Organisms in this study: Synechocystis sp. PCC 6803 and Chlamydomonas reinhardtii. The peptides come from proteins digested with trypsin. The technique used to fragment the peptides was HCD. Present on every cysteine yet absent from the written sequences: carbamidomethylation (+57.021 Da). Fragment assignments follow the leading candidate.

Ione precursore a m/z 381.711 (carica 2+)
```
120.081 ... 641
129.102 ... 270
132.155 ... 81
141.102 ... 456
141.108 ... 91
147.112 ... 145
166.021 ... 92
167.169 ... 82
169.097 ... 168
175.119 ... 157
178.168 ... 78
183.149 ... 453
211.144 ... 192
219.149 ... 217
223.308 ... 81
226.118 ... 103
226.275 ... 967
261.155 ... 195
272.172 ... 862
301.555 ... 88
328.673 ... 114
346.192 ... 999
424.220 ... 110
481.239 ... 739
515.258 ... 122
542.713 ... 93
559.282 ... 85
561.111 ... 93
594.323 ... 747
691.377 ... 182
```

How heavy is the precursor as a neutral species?
761.407 Da, which is the difference m/z − 1.00728 multiplied by 2.

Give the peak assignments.
ion	m/z
y1 +K	147.112
y2 +N	261.155
y3 +Y	424.220
y4 +G	481.239
y5 +L	594.323
y6 +P	691.377
y6 2+	346.192
b2 +AP	169.097
y1-H2O	129.102
a2	141.102
internal-PL-CO	183.149
internal-PL	211.144

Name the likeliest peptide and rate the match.
APLGYNK
Estimated probability: 0.99
Next best: none close

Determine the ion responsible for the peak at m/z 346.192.
The signal at m/z 346.192 corresponds to y6 2+, namely the last 6 residues (PLGYNK), charge 2+.